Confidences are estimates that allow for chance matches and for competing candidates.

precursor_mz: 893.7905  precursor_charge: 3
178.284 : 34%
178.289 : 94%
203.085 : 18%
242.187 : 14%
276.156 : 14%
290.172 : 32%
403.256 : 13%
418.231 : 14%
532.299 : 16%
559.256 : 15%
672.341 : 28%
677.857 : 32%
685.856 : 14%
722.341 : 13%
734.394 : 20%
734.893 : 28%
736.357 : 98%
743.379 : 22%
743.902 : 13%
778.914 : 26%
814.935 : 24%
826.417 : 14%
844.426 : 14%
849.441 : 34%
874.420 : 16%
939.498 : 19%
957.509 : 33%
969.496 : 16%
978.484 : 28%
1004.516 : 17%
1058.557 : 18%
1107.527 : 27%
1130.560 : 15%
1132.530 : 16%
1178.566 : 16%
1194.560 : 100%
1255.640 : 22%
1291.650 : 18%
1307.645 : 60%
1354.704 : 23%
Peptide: AMLQDIATLTGGTVISEEIGM(ox)ELE(me)K (high, 85%)
Elemental formula: C114H195N27O42S2 | Share of listed intensity explained: 61% | Backbone bonds with an ion: 16 of 24 | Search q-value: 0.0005 | Protein: Chaperonin GroEL (groEL, P0A6F7) | Location: 287-311 | Species: Escherichia coli | Order taken from the database: A1-M2, L3-D5, G11-V14, G20-M21, E24-K25
Fragment matches: [(290.17, "y2"), (403.26, "y3"), (532.30, "y4"), (736.36, "y6"), (849.44, "y7"), (978.48, "y8"), (1107.53, "y9"), (1194.56, "y10"), (1307.65, "y11"), (1004.52, "y19^2"), (203.09, "b2"), (559.26, "b5"), (672.34, "b6"), (743.38, "b7"), (844.43, "b8"), (957.51, "b9"), (1058.56, "b10"), (1130.56, "y10-CH4SO"), (826.42, "b8-H2O"), (939.50, "b9-H2O"), (1255.64, "b13-H2O"), (1354.70, "b14-H2O")]

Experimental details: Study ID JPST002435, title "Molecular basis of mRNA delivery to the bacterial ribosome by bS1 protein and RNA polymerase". Material from Escherichia coli was analysed. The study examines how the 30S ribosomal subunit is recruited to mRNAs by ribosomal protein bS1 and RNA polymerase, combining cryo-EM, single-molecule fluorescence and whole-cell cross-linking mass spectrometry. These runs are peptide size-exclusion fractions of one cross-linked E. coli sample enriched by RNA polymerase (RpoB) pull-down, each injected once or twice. The sample: fraction: peptide SEC fraction 6. Proteins were proteolysed with trypsin. Spectra were recorded on Orbitrap Fusion Lumos using HCD fragmentation.